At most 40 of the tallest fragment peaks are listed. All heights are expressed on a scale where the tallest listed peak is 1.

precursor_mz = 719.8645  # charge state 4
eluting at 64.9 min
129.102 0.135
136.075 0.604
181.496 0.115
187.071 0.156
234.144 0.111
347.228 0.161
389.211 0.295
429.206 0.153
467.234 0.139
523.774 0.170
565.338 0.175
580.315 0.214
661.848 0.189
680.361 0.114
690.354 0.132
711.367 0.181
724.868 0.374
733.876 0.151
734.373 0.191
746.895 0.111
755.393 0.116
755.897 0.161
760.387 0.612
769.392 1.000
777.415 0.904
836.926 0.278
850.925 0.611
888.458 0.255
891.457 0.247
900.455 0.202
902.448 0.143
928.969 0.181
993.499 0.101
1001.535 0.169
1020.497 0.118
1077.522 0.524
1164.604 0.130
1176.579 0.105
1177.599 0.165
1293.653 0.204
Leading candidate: KSVTENHHLIYGSAYVGENPDAFISK
Certainty: possible
Alternative assignments: KSVTENHHLIYGSAYVGENPDAFLSK (possible)
The I/L forms fit the peaks equally well.
Observed mass: 2875.429 Da
What each peak is for the leading candidate: y2 at 234.144; y3 at 347.228; y5 at 565.338; y6 at 680.361; y7 at 777.415; y7²⁺ at 389.211; y8 at 891.457; y9 at 1020.497; y10 at 1077.522; y11 at 1176.579; b8²⁺ at 467.234; b9²⁺ at 523.774; b10²⁺ at 580.315; b11²⁺ at 661.848; b12²⁺ at 690.354; b13²⁺ at 733.876; b14²⁺ at 769.392; b15²⁺ at 850.925; b16²⁺ at 900.455; b17²⁺ at 928.969; b18²⁺ at 993.499; y1-H2O at 129.102; y7-NH3 at 760.387; b13-H2O²⁺ at 724.868; internal GE at 187.071; Imm-Y at 136.075; b13²⁺ iso1 at 734.373

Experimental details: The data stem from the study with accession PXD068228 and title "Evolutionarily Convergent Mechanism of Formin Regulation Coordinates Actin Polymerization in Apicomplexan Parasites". organism=Toxoplasma gondii ME49. Sample conditions: strain: ME49; extract: in-gel tryptic digest. For digestion, trypsin was used. Which instrument? Orbitrap Eclipse.